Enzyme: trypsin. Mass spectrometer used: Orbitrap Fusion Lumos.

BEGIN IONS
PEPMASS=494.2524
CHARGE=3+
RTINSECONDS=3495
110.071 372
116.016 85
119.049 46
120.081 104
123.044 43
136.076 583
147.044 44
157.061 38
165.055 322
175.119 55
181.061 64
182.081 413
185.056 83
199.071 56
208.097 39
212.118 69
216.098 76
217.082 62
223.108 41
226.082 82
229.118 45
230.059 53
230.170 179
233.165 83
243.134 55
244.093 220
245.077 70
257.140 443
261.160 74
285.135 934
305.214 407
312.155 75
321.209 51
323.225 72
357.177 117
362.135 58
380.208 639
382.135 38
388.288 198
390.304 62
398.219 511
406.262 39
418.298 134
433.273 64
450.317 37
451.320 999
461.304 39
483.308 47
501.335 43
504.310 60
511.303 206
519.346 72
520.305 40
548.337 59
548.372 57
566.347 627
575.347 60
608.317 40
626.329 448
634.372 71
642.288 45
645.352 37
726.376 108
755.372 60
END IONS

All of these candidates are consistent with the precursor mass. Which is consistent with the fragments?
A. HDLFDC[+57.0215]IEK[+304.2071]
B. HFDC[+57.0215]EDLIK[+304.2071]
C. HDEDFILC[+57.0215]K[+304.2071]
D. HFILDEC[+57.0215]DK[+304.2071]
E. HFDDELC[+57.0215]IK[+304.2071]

Answer: D

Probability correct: 99%
Assigned peaks: 110.07 = imm(H) | 120.08 = imm(F) | 217.08 = internal DE-CO | 229.12 = internal LD | 233.17 = internal FI-CO | 245.08 = internal DE | 257.14 = a2 | 261.16 = internal FI | 285.14 = b2 | 305.21 = tag ion | 380.21 = b3-H2O | 398.22 = b3 | 451.32 = y1 | 483.31 = a4 | 511.30 = b4 | 548.34 = y2-H2O | 566.35 = y2 | 608.32 = b5-H2O | 626.33 = b5 | 726.38 = y3 | 755.37 = b6